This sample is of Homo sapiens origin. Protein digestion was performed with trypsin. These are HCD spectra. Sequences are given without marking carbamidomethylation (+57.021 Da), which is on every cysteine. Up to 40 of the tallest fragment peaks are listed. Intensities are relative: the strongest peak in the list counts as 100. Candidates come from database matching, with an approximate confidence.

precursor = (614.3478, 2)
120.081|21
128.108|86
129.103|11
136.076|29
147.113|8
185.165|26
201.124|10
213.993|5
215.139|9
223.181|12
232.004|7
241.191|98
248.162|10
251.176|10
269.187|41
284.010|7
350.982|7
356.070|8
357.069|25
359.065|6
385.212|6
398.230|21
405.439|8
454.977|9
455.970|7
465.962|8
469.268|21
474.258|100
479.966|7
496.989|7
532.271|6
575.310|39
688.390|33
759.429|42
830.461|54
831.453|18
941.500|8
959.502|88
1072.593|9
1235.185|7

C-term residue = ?
Lysine, symbol K.

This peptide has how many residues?
Peptide length = 11 residues.

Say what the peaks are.
147.113 y1, 248.162 y2, 474.258 y4, 575.310 y5, 688.390 y6, 759.429 y7, 830.461 y8, 959.502 y9, 1072.593 y10, 269.187 b2, 398.230 b3, 469.268 b4, 129.103 y1-H2O, 941.500 y9-H2O, 251.176 b2-H2O, 128.108 a1, 241.191 a2, 215.139 int IT, 385.212 int LEAA

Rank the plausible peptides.
#1 [Acetyl]-LLEAAITPETK [99%]

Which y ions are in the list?
y1, y2, y4, y5, y6, y7, y8, y9 and y10.

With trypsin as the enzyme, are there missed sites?
No missed cleavages.

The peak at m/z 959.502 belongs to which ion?
m/z 959.502 is identified as y9, representing the last 9 residues (EAAITPETK), charge 1+.

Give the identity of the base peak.
The ion y4 accounts for m/z 474.258: the last 4 residues (PETK), charge 1+.